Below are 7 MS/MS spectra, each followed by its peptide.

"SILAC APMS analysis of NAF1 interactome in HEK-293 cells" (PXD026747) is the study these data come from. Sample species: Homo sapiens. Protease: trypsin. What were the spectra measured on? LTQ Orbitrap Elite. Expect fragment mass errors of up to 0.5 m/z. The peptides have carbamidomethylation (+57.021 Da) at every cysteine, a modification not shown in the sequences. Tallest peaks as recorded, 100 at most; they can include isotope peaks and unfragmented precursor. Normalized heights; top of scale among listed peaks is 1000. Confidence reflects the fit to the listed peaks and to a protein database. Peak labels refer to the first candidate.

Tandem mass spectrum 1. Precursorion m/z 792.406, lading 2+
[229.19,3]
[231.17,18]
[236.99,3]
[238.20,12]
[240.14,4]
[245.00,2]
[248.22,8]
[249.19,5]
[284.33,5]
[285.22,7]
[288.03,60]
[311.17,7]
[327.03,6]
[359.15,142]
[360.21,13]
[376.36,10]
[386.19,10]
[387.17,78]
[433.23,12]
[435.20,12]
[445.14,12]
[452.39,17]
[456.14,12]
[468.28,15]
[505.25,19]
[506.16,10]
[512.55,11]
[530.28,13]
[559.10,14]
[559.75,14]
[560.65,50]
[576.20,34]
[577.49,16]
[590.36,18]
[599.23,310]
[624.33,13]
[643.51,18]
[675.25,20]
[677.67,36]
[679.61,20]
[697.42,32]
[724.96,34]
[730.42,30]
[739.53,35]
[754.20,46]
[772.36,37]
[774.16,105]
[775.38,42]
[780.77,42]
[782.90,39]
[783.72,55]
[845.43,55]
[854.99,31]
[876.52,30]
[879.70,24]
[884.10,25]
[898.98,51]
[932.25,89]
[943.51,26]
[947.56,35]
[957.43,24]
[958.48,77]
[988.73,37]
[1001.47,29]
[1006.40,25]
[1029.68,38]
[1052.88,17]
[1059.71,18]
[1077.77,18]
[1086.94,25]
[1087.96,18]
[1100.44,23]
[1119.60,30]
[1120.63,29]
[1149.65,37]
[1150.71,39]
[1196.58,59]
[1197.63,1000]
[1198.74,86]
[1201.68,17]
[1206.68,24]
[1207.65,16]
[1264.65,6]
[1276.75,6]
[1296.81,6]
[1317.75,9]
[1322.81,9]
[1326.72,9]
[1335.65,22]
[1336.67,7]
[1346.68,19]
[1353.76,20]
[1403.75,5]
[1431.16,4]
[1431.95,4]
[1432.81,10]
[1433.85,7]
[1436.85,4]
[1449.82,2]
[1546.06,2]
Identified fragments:
- y6, 730.42
- y7, 845.43
- y8, 958.48
- y9, 1029.68
- y10, 1100.44
- y11, 1197.63
- y11²⁺, 599.23
- b3, 288.03
- b4, 387.17
- b8, 739.53
- b10, 1001.47
- y13-H2O, 1335.65
- a4, 359.15
- y11 iso1, 1198.74
Leading candidate: MVGVPAALDM[+15.9949]MLTGR[+6.0201]
Posterior probability: 0.95
Other possibilities: MVGVPAALDMM[+15.9949]LTGR[+6.0201] (confidence 0.05)
Chemical formula: C60[13C]6H116N18O20S3

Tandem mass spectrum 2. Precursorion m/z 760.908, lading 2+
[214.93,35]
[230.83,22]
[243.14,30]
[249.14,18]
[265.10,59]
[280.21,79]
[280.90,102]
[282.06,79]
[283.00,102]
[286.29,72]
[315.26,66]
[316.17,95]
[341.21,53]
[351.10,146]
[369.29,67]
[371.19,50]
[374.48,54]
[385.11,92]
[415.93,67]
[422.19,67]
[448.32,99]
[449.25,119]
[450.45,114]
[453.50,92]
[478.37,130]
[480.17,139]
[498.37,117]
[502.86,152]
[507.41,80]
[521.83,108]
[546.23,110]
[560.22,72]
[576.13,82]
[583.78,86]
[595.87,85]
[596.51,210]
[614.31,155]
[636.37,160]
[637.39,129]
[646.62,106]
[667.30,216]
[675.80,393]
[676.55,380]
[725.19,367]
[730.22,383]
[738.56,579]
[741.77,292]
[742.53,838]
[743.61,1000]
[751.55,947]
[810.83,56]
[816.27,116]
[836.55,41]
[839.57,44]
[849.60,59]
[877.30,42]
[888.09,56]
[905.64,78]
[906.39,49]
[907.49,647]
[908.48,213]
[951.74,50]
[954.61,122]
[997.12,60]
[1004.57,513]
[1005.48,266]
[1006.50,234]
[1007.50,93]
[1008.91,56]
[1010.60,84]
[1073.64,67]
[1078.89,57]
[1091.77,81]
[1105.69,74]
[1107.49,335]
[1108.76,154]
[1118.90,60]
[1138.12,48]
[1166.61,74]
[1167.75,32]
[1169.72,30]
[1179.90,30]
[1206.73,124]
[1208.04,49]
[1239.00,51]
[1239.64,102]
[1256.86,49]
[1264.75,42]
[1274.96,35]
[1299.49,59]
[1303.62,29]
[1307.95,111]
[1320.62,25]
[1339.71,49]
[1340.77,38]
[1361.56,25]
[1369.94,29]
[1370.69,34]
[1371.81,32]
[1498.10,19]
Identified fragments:
- y2, 265.10
- y4, 507.41
- y5, 636.37
- y8, 907.49
- y10, 1107.49
- y11, 1206.73
- b3, 315.26
- b6, 614.31
- b13, 1370.69
- b5-NH3, 498.37
- b12-NH3, 1239.64
- precursor-H2O²⁺, 751.55
- y8 iso1, 908.48
- b13 iso1, 1371.81
Leading candidate: SNIVTVGDVEEINK[+4.0251]
Posterior probability: 0.98
Other possibilities: none in contention
Chemical formula: C64H105[2H]4N17O25

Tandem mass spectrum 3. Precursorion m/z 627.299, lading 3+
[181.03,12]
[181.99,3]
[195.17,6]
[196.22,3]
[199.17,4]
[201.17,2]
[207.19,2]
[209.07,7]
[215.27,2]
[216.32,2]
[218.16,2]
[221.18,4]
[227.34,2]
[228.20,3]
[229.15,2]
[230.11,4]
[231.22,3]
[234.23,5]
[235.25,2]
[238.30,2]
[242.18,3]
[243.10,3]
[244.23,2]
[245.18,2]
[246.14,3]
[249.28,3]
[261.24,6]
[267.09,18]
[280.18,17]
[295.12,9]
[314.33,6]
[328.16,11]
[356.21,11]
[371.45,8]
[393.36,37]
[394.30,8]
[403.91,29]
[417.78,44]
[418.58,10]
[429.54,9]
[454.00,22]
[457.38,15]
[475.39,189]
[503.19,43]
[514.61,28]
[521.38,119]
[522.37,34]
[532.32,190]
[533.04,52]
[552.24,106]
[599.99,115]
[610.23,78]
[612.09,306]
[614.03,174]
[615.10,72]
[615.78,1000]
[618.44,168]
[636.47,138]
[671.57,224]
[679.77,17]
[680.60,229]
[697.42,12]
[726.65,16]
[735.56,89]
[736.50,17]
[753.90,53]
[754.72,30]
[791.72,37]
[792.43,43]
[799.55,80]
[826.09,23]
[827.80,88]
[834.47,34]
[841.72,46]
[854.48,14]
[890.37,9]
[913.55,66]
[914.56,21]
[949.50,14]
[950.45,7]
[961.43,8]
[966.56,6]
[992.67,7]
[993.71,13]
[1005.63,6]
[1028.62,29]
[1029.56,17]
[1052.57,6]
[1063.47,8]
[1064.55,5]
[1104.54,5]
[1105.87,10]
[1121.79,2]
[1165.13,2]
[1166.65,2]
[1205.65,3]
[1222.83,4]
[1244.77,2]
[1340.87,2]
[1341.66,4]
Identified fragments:
- y3, 393.36
- y4, 521.38
- y5, 636.47
- y6, 799.55
- y7, 913.55
- y8, 1028.62
- y10²⁺, 612.09
- y12²⁺, 753.90
- y13²⁺, 827.80
- y13³⁺, 552.24
- y5-H2O, 618.44
- b7-H2O, 834.47
- b7-H2O²⁺, 417.78
- b8-H2O²⁺, 475.39
- b9-H2O²⁺, 532.32
- b10-H2O²⁺, 614.03
- b12-H2O²⁺, 735.56
- b11-H2O²⁺ or y11-H2O²⁺, 671.57
- y11²⁺ or b11²⁺, 680.60
- y3 iso1, 394.30
- y4 iso1, 522.37
- y7 iso1, 914.56
- y8 iso1, 1029.56
Leading candidate: EPFFHGHDNYDQLVR[+6.0201]
Posterior probability: 0.99
Other possibilities: none in contention
Chemical formula: C79[13C]6H116N24O25

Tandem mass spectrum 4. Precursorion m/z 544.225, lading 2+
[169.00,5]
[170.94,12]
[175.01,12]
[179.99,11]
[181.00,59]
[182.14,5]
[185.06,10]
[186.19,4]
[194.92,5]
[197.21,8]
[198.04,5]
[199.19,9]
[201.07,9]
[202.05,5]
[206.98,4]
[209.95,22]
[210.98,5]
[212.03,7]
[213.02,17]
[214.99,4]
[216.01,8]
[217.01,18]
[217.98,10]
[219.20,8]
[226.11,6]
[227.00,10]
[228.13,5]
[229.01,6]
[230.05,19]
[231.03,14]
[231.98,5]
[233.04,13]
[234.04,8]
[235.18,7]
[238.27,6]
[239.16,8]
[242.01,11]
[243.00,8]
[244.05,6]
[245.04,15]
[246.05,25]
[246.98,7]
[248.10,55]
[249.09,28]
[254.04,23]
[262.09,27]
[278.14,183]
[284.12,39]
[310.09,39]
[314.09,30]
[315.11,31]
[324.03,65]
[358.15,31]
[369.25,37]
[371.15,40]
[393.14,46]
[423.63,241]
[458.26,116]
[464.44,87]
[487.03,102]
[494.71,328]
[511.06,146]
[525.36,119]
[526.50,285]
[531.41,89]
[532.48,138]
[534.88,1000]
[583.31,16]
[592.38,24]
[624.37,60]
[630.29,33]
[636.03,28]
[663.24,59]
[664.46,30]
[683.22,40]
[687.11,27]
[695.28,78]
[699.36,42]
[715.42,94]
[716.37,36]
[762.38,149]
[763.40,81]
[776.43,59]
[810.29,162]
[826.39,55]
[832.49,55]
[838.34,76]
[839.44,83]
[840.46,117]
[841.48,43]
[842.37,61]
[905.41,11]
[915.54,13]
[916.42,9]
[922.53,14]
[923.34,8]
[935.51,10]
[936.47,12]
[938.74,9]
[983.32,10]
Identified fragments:
- y1, 181.00
- y2, 278.14
- y5, 624.37
- y7, 826.39
- b2, 262.09
- b4, 464.44
- b7, 810.29
- precursor-H2O²⁺, 534.88
Leading candidate: NM[+15.9949]MAACDPR[+6.0201]
Posterior probability: 0.85
Other possibilities: NMM[+15.9949]AACDPR[+6.0201] (confidence 0.15)
Chemical formula: C34[13C]6H68N14O15S3

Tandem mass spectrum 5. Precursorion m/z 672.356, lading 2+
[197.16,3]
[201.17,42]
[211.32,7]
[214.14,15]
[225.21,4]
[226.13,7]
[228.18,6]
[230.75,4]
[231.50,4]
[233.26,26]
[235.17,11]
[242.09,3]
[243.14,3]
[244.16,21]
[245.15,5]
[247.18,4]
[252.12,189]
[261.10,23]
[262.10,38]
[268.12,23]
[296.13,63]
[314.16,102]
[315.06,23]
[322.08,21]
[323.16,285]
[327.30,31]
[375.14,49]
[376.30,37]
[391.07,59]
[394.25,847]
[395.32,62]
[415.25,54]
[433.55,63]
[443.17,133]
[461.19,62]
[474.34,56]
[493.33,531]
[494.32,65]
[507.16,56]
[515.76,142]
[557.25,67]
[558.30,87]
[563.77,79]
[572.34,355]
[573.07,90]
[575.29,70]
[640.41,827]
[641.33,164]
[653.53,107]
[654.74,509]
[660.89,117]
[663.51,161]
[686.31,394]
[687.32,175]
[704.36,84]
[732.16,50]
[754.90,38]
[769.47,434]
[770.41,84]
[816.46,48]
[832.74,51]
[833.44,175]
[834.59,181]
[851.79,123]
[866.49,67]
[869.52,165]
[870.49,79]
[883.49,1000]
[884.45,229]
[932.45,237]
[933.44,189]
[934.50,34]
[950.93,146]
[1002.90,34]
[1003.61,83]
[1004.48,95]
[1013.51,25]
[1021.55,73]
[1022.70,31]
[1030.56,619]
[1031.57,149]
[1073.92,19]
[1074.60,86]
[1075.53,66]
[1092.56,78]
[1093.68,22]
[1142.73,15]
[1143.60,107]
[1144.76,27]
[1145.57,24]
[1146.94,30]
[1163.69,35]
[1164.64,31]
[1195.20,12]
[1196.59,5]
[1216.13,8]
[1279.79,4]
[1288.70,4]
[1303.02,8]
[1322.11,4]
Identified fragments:
- y2, 252.12
- y3, 323.16
- y4, 394.25
- y5, 493.33
- y6, 640.41
- y7, 769.47
- y8, 883.49
- y9, 1030.56
- y9²⁺, 515.76
- y10, 1143.60
- y10²⁺, 572.34
- b2, 201.17
- b3, 314.16
- b4, 461.19
- b5, 575.29
- b6, 704.36
- b9, 1021.55
- b10, 1092.56
- b11, 1163.69
- y8-NH3, 866.49
- y9-NH3, 1013.51
- b3-H2O, 296.13
- b4-H2O, 443.17
- b5-H2O, 557.25
- b5-NH3, 558.30
- b6-H2O, 686.31
- b7-H2O, 833.44
- b8-H2O, 932.45
- b9-NH3, 1004.48
- b10-H2O, 1074.60
- precursor-H2O²⁺, 663.51
- y4 iso1, 395.32
- y5 iso1, 494.32
- y6 iso1, 641.33
- y7 iso1, 770.41
- y8 iso1, 884.45
- b9 iso1, 1022.70
- y9 iso1, 1031.57
- b10 iso1, 1093.68
- y10 iso1, 1144.76
- b11 iso1, 1164.64
Leading candidate: EALFNEFVAAAR[+6.0201]
Posterior probability: 0.99
Other possibilities: none in contention
Chemical formula: C55[13C]6H92N16O18

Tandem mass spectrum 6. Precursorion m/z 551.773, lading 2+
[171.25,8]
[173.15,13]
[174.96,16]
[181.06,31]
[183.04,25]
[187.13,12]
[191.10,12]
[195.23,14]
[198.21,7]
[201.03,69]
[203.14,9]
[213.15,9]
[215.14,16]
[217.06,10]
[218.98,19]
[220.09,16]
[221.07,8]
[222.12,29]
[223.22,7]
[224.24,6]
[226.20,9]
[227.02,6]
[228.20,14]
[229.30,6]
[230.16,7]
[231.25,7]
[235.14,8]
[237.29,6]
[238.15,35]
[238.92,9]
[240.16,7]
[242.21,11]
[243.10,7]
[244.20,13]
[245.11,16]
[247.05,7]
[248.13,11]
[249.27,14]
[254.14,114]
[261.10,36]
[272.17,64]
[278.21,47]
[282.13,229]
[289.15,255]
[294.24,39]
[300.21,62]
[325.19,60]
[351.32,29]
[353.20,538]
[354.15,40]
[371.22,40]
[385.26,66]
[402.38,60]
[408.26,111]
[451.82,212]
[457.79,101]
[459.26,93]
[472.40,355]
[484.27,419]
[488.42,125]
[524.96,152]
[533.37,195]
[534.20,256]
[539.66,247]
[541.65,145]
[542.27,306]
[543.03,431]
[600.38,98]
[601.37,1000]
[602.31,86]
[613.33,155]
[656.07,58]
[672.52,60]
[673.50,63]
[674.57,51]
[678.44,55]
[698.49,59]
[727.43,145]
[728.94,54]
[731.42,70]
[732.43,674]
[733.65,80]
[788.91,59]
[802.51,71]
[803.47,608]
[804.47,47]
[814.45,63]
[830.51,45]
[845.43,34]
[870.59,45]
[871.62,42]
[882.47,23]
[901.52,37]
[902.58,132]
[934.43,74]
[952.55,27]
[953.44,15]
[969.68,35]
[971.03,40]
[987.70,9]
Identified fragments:
- y2, 222.12
- y3, 385.26
- y4, 472.40
- y5, 601.37
- y6, 732.43
- y7, 803.47
- y7²⁺, 402.38
- y8, 902.58
- y8²⁺, 451.82
- b2, 201.03
- b3, 300.21
- b4, 371.22
- b9, 952.55
- b3-H2O, 282.13
- b4-H2O, 353.20
- b5-H2O, 484.27
- b6-H2O, 613.33
- b9-H2O, 934.43
- a3, 272.17
- precursor-H2O²⁺, 543.03
- b4-H2O iso1, 354.15
- y5 iso1, 602.31
- y7 iso1, 804.47
- b9 iso1, 953.44
Leading candidate: EAVAMESYAK[+4.0251]
Posterior probability: 0.99
Other possibilities: none in contention
Chemical formula: C47H71[2H]4N11O17S

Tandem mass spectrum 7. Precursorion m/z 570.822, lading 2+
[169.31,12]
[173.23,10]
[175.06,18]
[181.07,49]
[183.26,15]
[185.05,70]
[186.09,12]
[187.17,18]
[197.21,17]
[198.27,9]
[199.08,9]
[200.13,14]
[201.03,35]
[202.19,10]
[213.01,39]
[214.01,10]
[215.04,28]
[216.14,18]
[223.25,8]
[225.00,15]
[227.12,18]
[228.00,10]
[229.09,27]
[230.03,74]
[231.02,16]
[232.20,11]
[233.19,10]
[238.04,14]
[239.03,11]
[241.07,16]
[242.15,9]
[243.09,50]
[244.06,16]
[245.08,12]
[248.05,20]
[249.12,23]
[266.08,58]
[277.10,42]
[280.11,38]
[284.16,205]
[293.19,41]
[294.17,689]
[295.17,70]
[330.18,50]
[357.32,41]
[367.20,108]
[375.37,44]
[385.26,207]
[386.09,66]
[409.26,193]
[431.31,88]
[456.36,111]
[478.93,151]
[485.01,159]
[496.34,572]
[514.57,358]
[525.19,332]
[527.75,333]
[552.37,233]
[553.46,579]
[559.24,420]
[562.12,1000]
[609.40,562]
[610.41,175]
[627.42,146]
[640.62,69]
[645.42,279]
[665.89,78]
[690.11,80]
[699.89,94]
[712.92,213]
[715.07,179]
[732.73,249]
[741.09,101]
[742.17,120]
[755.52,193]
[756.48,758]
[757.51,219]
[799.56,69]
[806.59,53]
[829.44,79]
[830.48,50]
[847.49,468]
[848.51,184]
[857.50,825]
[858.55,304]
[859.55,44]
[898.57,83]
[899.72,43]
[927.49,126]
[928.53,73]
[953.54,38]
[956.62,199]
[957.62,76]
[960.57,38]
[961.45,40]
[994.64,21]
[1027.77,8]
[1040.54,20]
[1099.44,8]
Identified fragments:
- y1, 181.07
- y2, 294.17
- y3, 409.26
- y4, 496.34
- y5, 609.40
- y6, 756.48
- y7, 857.50
- y8, 956.62
- y8²⁺, 478.93
- y9²⁺, 527.75
- b2, 185.05
- b3, 284.16
- b4, 385.26
- b6, 645.42
- b8, 847.49
- b9, 960.57
- b4-H2O, 367.20
- b6-H2O, 627.42
- b8-H2O, 829.44
- a4, 357.32
- precursor-H2O²⁺, 562.12
- b4 iso1, 386.09
- y5 iso1, 610.41
- y6 iso1, 757.51
- b8-H2O iso1, 830.48
- b8 iso1, 848.51
- y7 iso1, 858.55
- y8 iso1, 957.62
Leading candidate: SPVTFLSDLR[+6.0201]
Posterior probability: 0.99
Other possibilities: none in contention
Chemical formula: C45[13C]6H83N13O16